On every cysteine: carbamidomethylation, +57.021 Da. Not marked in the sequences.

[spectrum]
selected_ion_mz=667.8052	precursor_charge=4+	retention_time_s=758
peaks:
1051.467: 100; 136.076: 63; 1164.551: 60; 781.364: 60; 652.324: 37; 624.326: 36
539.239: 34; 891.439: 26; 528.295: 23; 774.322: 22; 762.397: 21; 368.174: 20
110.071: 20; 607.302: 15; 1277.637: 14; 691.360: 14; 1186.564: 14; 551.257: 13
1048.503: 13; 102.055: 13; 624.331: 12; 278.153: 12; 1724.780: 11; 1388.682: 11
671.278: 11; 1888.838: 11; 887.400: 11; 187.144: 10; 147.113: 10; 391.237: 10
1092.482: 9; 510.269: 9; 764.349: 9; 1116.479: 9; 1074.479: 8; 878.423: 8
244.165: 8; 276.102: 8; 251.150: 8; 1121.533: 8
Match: MVHNGIEYGDM[Oxidation]QLICEAYHLMK
Confidence in the match: 99%
Theoretical neutral mass: 2667.1954 Da | Error: -1.4 ppm | Bonds covered: 16 of 21 | Order not fixed by the main ion series: M1-H3, N4-G5, G9-D10, M11-Q12
Annotation:
102.055: imm E
110.071: imm H
136.076: imm Y
147.113: y1
251.150: internal HL
276.102: internal M[Oxidation]Q
278.153: y2
368.174: b3
391.237: y3
528.295: y4
539.239: b5
624.326: a6
652.324: b6
691.360: y5
762.397: y6
781.364: b7
891.439: y7
1051.467: y8
1116.479: b10
1164.551: y9
1277.637: y10
1724.780: y14

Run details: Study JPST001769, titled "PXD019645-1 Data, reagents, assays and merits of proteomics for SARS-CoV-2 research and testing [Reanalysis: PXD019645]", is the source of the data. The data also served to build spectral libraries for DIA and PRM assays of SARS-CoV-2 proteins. The digestion used trypsin. The spectra were recorded on Orbitrap Fusion Lumos.